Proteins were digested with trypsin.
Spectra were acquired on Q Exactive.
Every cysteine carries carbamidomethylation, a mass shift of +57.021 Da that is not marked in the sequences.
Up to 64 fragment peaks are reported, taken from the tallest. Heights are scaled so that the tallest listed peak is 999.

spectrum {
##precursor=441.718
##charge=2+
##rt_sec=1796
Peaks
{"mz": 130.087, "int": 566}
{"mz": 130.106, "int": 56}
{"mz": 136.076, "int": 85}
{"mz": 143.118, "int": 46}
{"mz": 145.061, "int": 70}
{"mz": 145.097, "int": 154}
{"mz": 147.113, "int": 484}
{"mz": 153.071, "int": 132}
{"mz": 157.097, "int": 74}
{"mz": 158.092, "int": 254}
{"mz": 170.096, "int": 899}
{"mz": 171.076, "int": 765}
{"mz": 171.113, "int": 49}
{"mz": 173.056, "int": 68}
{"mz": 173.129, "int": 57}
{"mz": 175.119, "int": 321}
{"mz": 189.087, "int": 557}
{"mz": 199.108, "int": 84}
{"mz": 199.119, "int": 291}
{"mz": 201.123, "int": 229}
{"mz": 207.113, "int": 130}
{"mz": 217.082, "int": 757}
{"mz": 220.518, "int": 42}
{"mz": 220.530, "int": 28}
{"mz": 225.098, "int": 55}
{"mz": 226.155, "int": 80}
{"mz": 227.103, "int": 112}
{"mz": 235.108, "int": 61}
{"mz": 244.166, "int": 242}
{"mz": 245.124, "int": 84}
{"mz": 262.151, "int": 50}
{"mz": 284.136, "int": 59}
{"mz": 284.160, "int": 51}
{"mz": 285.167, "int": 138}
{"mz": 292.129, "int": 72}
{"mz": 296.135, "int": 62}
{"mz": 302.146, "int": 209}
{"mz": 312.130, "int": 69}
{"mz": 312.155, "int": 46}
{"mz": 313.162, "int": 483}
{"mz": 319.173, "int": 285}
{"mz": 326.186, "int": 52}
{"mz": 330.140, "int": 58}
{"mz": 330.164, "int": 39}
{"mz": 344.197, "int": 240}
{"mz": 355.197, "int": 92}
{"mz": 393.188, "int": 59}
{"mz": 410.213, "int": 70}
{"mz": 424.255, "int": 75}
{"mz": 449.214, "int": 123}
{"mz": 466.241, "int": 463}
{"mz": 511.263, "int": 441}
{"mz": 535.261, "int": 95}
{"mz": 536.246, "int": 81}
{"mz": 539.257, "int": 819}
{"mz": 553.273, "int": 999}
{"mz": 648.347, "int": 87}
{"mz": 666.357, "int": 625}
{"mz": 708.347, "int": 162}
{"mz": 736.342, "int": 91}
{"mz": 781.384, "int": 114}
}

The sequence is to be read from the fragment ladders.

A neutral mass of 881.421 Da follows from the precursor at m/z 441.718 with charge 2+.

y ions: C-terminus first, starting mass water plus a proton (19.018):
y1 175.119: +156.101 = R
y2 262.151: +87.032 = S
y3 319.173: +57.022 = G
y4 466.241: +147.068 = F
y5 553.273: +87.032 = S
y6 666.357: +113.084 = L/I
y7 781.384: +115.027 = D
From the end of the y ladder to the whole peptide (MH+): 101.04 = T

Reading from the N-terminal end, the b series starts at a proton (1.007):
b2 217.082: +216.075 = maybe D + T, or E + S; order not shown
b3 330.164: +113.082 = L/I

The peptide in the match is TDLSFGSR, at 881.424 Da by calculation. The masses do not tell L from I, so that choice is not read from the ladders.

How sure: 0.99
Peaks accounted for: 158.092 is y1-NH3, 175.119 is y1, 189.087 is a2, 217.082 is b2, 245.124 is y2-NH3, 262.151 is y2, 292.129 is int SFG, 302.146 is y3-NH3, 312.155 is b3-H2O, 319.173 is y3, 330.164 is b3, 449.214 is y4-NH3, 466.241 is y4, 535.261 is y5-H2O, 536.246 is y5-NH3, 553.273 is y5, 648.347 is y6-H2O, 666.357 is y6, 781.384 is y7